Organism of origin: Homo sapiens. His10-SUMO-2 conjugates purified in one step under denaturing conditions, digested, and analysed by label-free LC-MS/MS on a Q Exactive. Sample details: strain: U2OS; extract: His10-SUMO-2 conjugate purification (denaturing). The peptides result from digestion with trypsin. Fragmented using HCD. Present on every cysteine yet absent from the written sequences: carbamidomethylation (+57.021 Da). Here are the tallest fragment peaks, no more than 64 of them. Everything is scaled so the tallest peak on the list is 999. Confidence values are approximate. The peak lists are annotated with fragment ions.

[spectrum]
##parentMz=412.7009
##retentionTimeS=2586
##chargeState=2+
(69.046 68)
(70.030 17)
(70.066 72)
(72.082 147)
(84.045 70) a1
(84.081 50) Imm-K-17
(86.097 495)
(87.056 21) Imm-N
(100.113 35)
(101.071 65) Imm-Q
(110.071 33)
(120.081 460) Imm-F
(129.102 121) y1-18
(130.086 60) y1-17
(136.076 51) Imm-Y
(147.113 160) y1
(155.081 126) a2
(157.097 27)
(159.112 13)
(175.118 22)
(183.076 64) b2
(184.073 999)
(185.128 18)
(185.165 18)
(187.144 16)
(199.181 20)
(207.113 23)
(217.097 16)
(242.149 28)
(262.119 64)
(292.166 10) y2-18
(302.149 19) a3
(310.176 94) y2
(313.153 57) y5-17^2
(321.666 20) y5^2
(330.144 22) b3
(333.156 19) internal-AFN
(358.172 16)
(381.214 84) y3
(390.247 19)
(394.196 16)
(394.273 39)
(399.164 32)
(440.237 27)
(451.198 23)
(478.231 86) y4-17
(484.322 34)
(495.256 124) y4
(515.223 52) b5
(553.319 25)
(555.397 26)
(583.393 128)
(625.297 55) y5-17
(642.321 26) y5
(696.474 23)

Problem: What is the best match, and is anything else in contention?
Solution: [-17.0265]-QAFNAYK (99%)

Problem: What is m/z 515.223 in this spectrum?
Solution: At m/z 515.223: b5, corresponding to the first 5 residues (QAFNA), charge 1+.

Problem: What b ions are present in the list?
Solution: b2, b3 and b5.